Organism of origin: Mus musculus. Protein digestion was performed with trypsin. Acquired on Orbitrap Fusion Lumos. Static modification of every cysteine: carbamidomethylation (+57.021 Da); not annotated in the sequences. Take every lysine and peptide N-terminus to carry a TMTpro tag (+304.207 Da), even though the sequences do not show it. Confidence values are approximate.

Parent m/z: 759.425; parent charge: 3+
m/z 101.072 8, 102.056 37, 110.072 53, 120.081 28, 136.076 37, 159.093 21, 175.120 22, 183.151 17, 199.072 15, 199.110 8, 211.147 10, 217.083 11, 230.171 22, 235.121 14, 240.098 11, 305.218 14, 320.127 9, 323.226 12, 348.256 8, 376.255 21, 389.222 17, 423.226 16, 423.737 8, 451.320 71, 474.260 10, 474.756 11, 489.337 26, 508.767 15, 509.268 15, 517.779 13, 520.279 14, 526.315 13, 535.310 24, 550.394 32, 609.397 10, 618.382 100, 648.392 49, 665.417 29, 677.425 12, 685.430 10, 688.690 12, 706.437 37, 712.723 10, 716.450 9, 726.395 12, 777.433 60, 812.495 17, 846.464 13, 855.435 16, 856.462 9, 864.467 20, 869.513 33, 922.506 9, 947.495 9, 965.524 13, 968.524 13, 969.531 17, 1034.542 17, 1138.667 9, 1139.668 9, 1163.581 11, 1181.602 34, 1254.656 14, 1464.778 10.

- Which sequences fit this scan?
  TELESTSEIIGFDVK (99%)

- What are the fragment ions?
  [(102.056, "Imm-E"), (120.081, "Imm-F"), (305.218, "tag ion"), (320.127, "internal GFD"), (451.320, "y1"), (535.310, "b2"), (550.394, "y2"), (648.392, "b3"), (665.417, "y3"), (777.433, "b4"), (812.495, "y4"), (846.464, "b5-H2O"), (864.467, "b5"), (869.513, "y5"), (947.495, "b6-H2O"), (965.524, "b6"), (1034.542, "b7-H2O"), (1163.581, "b8-H2O"), (1181.602, "b8"), (1464.778, "b11")]
Probable second peptide in the scan: AIEPPPLDAVIEAEHTLR [z=3] - y1 175.120, b2 489.337, y4 526.315, b3 618.382, y6 726.395, y7 855.435, y8 968.524